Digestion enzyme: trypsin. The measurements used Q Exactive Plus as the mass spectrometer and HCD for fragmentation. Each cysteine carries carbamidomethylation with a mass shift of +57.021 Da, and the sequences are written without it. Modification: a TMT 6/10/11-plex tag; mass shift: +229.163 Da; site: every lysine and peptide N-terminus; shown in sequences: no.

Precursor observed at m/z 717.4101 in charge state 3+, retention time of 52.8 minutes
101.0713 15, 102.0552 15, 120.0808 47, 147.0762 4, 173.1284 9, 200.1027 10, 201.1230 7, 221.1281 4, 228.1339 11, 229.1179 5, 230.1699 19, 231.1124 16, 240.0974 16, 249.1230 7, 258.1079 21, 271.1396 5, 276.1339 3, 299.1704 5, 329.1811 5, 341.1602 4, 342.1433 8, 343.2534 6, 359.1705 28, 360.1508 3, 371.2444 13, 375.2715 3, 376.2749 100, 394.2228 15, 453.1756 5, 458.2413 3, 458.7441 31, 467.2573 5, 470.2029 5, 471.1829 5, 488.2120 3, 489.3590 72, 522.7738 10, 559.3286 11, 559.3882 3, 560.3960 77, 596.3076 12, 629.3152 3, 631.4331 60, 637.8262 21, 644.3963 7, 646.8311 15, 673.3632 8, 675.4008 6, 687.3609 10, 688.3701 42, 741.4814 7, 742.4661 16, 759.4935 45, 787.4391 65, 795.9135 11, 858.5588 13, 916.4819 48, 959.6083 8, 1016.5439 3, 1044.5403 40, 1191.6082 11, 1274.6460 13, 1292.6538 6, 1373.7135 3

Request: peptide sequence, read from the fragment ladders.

Precursor m/z = 717.4101, charge = 3+, neutral mass = 2149.208 Da.

Beginning at water plus a proton (19.018), read the y ions from the C-terminus:
y1 376.2749: +357.2571 = K(+229.16)
y2 489.3590: +113.0841 = L/I
y3 560.3960: +71.0370 = A
y4 631.4331: +71.0371 = A
y5 759.4935: +128.0604 = Q
y6 858.5588: +99.0653 = V
y7 959.6083: +101.0495 = T
Delta (MH+ - last y): 1190.61 = a gap of unknown composition

For the b series, read from the N-terminus and start from a proton (1.007):
b1 343.2534: +342.2461 = L/I with the terminal +229.16
b3 559.3286: +216.0752 = a gap that could be D + T, or E + S
b4 688.3701: +129.0415 = E
b5 787.4391: +99.0690 = V
b6 916.4819: +129.0428 = E
b7 1044.5403: +128.0584 = Q
b8 1191.6082: +147.0679 = F
b9 1292.6538: +101.0456 = T

Partial sequence: L[216.0752 Da]EVEQFTVQAALK. L = Leu or Ile.

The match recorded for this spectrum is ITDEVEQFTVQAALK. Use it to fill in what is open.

216.0752 Da is TD, whose residues add up to 216.075.
Whole peptide: calculated 2149.204 Da, measured 2149.208.

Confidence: 99%
Fragment annotation: {"imm Q": 101.07, "imm E": 102.06, "imm F": 120.08, "TV-CO internal": 173.13, "QA internal": 200.10, "TV internal": 201.12, "FT-CO internal": 221.13, "VQ internal": 228.13, "EV internal": 229.12, "tag ion": 230.17, "FT-H2O internal": 231.11, "EQ-H2O internal": 240.10, "FT internal": 249.12, "EQ internal": 258.11, "QAA internal": 271.14, "QF internal": 276.13, "VQA internal": 299.17, "TVQ internal": 329.18, "b1": 343.25, "y1": 376.27, "y2": 489.36, "b3": 559.33, "y3": 560.40, "y4": 631.43, "b4": 688.37, "y5-NH3": 742.47, "y5": 759.49, "b5": 787.44, "y6": 858.56, "b6": 916.48, "y7": 959.61, "a7": 1016.54, "b7": 1044.54, "b8": 1191.61, "b9-H2O": 1274.65, "b9": 1292.65, "b10-H2O": 1373.71}